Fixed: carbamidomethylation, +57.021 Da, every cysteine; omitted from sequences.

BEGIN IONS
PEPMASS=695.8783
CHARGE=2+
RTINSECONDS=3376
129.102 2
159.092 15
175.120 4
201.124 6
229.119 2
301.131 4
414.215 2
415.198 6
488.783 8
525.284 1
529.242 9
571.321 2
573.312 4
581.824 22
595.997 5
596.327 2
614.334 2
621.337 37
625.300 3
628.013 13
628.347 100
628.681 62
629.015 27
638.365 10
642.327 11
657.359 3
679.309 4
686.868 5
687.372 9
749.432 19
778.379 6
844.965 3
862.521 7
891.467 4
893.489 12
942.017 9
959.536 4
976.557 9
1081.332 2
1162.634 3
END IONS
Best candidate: N(deam)LWNLKPFTTR - very high, 99%
PTMs: deamidation on N1 | Calculated mass: 1389.7405 Da | Matched intensity: 44% | Protein match: Signal transducer and activator of transcription 5A (STAT5A, P42229) | Organism: Homo sapiens | Measured neutral mass: 1389.742 Da | Order not fixed by the main ion series: P7-T10
Assignments:
159.092: imm(W)
175.120: y1
201.124: a2
229.119: b2
301.131: internal-WN
414.215: internal-LWN
415.198: b3
488.783: y8²⁺
529.242: b4
573.312: y9-NH3²⁺
581.824: y9²⁺
614.334: a5
621.337: y5
625.300: b5-NH3
638.365: y10²⁺
642.327: b5
686.868: parent-H2O²⁺
687.372: parent-NH3²⁺
749.432: y6
862.521: y7
959.536: y8-NH3
976.557: y8
1162.634: y9

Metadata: The material is from Homo sapiens. Peptides were generated by digestion with trypsin. Tandem mass spectra were obtained by HCD.